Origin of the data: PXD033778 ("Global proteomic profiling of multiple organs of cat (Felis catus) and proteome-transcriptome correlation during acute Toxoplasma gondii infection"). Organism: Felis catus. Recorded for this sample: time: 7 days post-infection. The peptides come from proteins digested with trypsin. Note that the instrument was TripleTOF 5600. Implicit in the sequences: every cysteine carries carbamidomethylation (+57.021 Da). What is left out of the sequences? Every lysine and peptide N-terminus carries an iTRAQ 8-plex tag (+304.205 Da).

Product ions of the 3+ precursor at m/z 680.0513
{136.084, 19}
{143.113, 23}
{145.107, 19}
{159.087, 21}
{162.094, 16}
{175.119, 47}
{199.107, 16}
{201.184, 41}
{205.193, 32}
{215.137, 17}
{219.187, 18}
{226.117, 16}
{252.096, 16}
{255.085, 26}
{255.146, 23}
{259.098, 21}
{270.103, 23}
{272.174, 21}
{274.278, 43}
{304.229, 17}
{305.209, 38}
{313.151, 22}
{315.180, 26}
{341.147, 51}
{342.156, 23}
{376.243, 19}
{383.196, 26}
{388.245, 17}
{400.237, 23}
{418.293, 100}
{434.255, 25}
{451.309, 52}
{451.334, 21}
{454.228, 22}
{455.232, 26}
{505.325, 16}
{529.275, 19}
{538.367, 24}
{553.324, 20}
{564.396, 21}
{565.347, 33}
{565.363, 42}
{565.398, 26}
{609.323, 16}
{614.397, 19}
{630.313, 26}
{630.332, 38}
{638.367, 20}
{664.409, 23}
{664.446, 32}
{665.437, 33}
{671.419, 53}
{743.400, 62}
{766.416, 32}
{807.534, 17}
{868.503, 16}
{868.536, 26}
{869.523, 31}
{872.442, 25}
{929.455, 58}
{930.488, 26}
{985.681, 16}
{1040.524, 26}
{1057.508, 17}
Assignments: y1 (175.119); y2-NH3 (255.146); y2 (272.174); whole tag (305.209); y3 (400.237); b1 (418.293); y4 (529.275); b2 (565.363); y5 (630.313); b3 (664.446); y6 (743.400); b5 (868.536); y7 (872.442); y8 (929.455); y9 (1057.508)
First choice: LFVFGLQGEITEQPR [secure]
Modifications: only the fixed ones
Formula: C87[13C]7H148N23[15N]O26
Calculated mass: 2037.1202 Da
Mass error: +5.8 ppm
Protein's organism: Felis catus